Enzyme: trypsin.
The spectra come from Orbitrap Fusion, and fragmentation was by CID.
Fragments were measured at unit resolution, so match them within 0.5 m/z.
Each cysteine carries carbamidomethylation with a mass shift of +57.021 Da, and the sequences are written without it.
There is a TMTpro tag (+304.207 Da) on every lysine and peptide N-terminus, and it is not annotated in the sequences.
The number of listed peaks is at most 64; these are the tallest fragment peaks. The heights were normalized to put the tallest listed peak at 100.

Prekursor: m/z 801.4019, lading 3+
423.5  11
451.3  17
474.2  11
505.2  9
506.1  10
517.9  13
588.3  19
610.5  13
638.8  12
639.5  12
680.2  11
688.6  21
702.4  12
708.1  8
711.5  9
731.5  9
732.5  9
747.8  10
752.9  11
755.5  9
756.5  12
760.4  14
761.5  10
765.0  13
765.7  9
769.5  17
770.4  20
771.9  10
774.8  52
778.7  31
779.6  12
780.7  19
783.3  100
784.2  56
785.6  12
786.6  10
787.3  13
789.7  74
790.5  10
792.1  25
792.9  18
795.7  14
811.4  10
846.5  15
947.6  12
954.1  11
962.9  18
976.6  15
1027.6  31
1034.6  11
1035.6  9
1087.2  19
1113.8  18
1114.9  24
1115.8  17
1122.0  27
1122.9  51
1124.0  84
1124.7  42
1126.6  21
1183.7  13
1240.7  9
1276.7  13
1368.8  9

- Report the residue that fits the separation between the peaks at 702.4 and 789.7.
  The peaks are 87.3 apart, matching serine (S) with residue mass 87.0.

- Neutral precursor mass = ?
  2401.184 Da, where the mass equals 3 times (m/z − 1.00728).

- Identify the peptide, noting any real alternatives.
  SSSSTGSEVGGQSTGSNHK
ID confidence: firm, 99%

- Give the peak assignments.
    451.3 y1
  588.3 y2
  702.4 y3
  789.7 y4
  846.5 y5
  947.6 y6
  1034.6 y7
  517.9 y7(2+)
  610.5 y9(2+)
  1276.7 y10
  638.8 y10(2+)
  688.6 y11(2+)
  752.9 y12(2+)
  811.4 b6
  1027.6 b8
  1126.6 b9
  1183.7 b10
  1240.7 b11
  1368.8 b12
  778.7 b14(2+)
  976.6 b18(2+)
  795.7 prec-H2O(3+)
  790.5 y4 iso1

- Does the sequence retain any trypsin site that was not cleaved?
  None.

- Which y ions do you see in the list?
  y1, y2, y3, y4, y5, y6, y7, y9, y10, y11 and y12.